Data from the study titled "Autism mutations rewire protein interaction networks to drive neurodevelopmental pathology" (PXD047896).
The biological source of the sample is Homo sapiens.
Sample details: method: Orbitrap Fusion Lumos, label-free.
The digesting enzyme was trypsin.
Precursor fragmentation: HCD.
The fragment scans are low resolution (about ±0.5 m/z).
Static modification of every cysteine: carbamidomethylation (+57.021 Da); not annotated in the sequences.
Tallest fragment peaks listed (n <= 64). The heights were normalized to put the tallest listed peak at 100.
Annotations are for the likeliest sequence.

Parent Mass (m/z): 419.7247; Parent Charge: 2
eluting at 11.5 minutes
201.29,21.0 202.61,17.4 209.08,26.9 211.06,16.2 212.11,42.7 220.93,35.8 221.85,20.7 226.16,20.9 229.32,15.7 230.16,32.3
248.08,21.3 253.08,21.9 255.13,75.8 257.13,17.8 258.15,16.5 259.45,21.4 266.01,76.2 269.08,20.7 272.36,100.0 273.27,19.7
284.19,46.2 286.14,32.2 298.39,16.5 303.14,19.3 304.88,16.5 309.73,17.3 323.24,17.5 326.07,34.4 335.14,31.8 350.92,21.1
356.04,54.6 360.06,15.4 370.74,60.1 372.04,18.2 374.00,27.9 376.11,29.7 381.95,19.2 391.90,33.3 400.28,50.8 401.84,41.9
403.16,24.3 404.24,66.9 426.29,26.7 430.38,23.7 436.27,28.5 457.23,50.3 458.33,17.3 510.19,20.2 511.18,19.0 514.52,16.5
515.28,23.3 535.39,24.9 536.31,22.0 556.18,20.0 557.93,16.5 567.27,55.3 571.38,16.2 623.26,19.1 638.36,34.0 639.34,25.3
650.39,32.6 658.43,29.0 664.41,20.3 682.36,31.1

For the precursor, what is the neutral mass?
Mass (neutral) 837.435 Da, computed as (m/z − 1.00728) × 2.

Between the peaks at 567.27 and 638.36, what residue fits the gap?
Here the gap is 71.09, a match for alanine (A) with its residue mass of 71.04.

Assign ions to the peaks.
284.19: y4^2 | 303.14: y2 | 404.24: y3 | 567.27: y4 | 638.36: y5 | 664.41: b6

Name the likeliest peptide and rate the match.
#1 EAAYTKR - 90%

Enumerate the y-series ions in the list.
y2, y3, y4 and y5.